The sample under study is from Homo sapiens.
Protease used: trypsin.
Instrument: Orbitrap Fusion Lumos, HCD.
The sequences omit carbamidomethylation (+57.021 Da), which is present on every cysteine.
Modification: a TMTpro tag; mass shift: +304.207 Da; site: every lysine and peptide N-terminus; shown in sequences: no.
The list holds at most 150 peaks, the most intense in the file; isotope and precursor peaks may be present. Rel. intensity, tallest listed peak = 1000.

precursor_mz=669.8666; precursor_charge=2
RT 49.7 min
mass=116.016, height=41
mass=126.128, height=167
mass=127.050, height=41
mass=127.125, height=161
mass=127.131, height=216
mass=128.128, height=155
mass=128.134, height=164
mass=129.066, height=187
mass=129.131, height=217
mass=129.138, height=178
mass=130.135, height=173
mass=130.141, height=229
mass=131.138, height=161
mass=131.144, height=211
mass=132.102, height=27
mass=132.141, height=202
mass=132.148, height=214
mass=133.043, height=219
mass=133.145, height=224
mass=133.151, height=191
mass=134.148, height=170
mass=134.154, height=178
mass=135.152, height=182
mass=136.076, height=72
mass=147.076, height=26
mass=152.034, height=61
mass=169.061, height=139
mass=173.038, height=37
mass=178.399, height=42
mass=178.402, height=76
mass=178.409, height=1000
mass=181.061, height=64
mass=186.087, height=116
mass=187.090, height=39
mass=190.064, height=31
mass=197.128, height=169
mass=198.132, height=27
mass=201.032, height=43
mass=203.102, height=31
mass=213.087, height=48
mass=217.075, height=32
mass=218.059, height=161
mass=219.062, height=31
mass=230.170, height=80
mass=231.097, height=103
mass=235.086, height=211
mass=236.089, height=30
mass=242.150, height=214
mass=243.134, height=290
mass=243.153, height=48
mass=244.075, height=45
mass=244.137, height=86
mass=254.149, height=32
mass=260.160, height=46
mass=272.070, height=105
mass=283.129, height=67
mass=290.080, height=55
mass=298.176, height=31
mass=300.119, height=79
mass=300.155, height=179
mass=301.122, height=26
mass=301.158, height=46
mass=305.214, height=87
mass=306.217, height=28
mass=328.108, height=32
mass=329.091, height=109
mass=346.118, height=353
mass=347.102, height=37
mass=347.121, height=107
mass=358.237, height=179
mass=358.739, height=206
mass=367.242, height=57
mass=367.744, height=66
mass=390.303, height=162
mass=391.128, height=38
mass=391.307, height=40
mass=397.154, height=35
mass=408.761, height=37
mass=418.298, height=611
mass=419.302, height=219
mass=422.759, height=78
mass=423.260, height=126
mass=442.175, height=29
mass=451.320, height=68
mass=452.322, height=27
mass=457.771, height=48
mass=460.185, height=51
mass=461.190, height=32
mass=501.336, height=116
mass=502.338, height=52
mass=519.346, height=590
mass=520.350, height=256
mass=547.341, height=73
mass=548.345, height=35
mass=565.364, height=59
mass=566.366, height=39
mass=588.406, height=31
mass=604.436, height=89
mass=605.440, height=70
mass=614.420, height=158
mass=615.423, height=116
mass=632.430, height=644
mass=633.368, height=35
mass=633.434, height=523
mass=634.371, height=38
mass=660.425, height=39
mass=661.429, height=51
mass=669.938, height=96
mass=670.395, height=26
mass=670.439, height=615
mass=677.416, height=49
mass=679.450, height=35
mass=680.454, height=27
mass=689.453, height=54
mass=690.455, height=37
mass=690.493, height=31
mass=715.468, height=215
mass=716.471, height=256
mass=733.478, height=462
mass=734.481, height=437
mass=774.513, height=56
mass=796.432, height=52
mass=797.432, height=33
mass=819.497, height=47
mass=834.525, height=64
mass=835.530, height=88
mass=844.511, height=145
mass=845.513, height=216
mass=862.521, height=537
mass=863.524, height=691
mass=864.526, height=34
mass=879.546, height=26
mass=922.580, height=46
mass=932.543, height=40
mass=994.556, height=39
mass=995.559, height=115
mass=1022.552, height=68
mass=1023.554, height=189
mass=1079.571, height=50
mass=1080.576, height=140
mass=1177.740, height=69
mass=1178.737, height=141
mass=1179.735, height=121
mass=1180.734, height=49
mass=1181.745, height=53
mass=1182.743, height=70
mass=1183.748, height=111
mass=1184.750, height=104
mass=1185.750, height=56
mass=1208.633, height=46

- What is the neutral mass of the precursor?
  The calculation (m/z − 1.00728) × 2 returns 1337.719 Da.

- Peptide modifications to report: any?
  No modification to report.

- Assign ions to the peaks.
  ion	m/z
b3	632.430
b1	418.298
b2	519.346
b5	862.521
b3 isotope	633.434
b4	733.478
b4 isotope	734.481
int CGQ	346.118
y2-NH3	243.134
b2 isotope	520.350
tag reporter	130.141
tag reporter	133.145
imm(C(cam))	133.043
b1 isotope	419.302
tag reporter	129.131
tag reporter	127.131
b4-H2O	715.468
y2-H2O	242.150
tag reporter	132.148
tag reporter	131.144
tag reporter	132.141
tag reporter	133.151
tag reporter	135.152
y3-NH3	300.155
tag reporter	134.154
tag reporter	129.138
tag reporter	130.135
tag reporter	134.148
tag reporter	126.128
tag reporter	128.134
a1	390.303
tag reporter	127.125
tag reporter	131.138
b3-H2O	614.420
tag reporter	128.128
b5-H2O	844.511
b2-H2O	501.336
b3-H2O isotope	615.423
int ECG-H2O	329.091
int CGQ isotope	347.121
a3	604.436
cleaved tag	305.214
y2-NH3 isotope	244.137
a3 isotope	605.440
b6	1022.552
a5	834.525
b2-H2O isotope	502.338
y4-NH3	460.185
b7	1079.571
y2-H2O isotope	243.153
y3-NH3 isotope	301.158
y2	260.160
a1 isotope	391.307
a6	994.556
int TEC	391.128
int ECG	347.102
y4-NH3 isotope	461.190
cleaved tag isotope	306.217

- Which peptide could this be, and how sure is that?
  ITITECGQI [high, 99%]

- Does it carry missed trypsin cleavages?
  Missed sites: 0.